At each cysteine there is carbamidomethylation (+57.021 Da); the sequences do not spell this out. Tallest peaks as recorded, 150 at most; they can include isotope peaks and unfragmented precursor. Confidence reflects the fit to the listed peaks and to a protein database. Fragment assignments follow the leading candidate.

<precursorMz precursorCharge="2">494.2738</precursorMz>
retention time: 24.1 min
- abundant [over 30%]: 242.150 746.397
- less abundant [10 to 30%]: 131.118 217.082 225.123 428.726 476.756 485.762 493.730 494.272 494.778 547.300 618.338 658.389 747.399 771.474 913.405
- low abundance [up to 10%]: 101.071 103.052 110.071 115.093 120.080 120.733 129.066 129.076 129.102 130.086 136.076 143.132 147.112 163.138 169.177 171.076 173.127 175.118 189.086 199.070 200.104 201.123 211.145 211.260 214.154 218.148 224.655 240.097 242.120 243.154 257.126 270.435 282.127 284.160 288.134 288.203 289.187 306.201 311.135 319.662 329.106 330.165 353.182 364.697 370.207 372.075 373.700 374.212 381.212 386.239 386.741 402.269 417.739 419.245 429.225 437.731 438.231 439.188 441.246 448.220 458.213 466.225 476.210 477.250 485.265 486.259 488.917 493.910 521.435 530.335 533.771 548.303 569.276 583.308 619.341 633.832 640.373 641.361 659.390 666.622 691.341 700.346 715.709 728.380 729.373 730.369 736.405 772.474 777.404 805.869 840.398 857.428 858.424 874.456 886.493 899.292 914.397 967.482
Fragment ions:
imm. Q 101.071
y1 175.118
int(QA) 200.104
a2 214.154
b2-NH3 225.123
b2 242.150
b2 M+1 243.154
int(QQ) 257.126
y2 288.203
b3-NH3 353.182
b3 370.207
y6(2+) 373.700
y3 419.245
y7(2+) 437.731
y7(2+) M+1 438.231
b4 441.246
parent-H2O(2+) 485.265
parent-NH3(2+) 485.762
parent(2+) 494.272
parent(2+) M+1 494.778
y4 547.300
y4 M+1 548.303
y5 618.338
y5 M+1 619.341
b6 700.346
y6-NH3 729.373
y6 746.397
y6 M+1 747.399
y7-NH3 857.428
y7 874.456
Top hit: LQQAQMLR
Confidence in the match: 99%
Runners-up: nothing close
Modifications: none
Molecular formula: C41H74N14O12S
Theoretical neutral mass: 986.5331 Da
Precursor error: -0.1 ppm
Share of listed intensity explained: 53%
Bond coverage: 7 of 7
Neutral mass: 986.533 Da

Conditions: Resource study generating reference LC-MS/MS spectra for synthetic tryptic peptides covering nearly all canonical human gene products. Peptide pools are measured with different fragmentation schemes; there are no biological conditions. Sample conditions: run type: standard. Fragmentation technique: HCD. Material: synthetic peptides.